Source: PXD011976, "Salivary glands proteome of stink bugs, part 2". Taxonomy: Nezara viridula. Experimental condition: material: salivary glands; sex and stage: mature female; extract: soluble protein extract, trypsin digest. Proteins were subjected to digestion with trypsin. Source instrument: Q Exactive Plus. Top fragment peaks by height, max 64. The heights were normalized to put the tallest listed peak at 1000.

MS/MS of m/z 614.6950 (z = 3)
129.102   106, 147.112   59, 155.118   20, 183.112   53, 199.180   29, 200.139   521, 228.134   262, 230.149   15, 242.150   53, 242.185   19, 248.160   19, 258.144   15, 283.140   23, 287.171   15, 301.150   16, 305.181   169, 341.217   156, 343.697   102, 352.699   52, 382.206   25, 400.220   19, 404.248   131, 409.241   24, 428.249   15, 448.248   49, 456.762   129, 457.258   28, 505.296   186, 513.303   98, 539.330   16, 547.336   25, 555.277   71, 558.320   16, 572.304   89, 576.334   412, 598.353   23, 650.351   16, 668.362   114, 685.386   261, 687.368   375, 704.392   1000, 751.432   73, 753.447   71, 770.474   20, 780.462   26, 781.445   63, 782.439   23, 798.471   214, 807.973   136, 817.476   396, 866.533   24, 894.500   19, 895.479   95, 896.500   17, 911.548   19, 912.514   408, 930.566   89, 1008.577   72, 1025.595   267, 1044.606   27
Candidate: NLIKESLNLIQATVGTK (firm)
Modified residues: none
Elemental formula: C81H144N22O26
Theoretical neutral mass: 1841.0622 Da
Precursor mass error: +0.5 ppm
Matched intensity: 92%
Backbone bonds with an ion: 14 of 16
Protein match: Neuropeptide (NEZAVI_LOCUS15864, A0A9P0HV58)
Position in protein: 82-98
Order taken from the database: N1-L2, K4-E5
Peaks accounted for: y1-18 (129.102), y1 (147.112), a2 (200.139), b2 (228.134), y2-18 (230.149), int IQ (242.150), int IK (242.185), y2 (248.160), int KE (258.144), int QAT-18 (283.140), y3-18 (287.171), int QAT (301.150), y3 (305.181), b3 (341.217), y7-18^2+ (343.697), y7^2+ (352.699), int QATV (400.220), y4 (404.248), y8^2+ (409.241), int SLNL (428.249), b8-17^2+ (448.248), b8^2+ (456.762), y5 (505.296), b9^2+ (513.303), y6-18 (558.320), y6 (576.334), b5 (598.353), b6-17 (668.362), b6 (685.386), y7-17 (687.368), y7 (704.392), y14^2+ (751.432), a7 (770.474), b7-18 (780.462), b7-17 (781.445), b7 (798.471), y15^2+ (807.973), y8 (817.476), b8-18 (894.500), b8-17 (895.479), b8 (912.514), y9 (930.566), b9-17 (1008.577), b9 (1025.595), y10 (1044.606)